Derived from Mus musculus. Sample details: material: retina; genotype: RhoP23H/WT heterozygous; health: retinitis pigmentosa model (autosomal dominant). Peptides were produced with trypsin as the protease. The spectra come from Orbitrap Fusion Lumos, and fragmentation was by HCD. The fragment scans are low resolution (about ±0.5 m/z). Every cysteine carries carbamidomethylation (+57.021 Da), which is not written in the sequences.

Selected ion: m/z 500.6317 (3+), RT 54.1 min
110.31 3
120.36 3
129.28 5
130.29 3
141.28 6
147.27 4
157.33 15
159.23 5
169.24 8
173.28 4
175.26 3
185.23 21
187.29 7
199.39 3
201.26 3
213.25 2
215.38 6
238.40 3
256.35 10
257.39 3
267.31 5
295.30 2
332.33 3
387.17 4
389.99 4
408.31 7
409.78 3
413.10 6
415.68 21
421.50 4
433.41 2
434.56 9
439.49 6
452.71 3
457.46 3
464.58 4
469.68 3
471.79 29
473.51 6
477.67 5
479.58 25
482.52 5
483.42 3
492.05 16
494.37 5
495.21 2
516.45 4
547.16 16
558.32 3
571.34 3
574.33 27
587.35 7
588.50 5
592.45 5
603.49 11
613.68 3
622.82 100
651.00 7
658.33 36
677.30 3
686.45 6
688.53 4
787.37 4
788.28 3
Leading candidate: EVDKSVQVGKGLLK (about even, 50%)
Fragment ions: 471.79: b9++ or y9++ | 558.32: y5 | 658.33: b6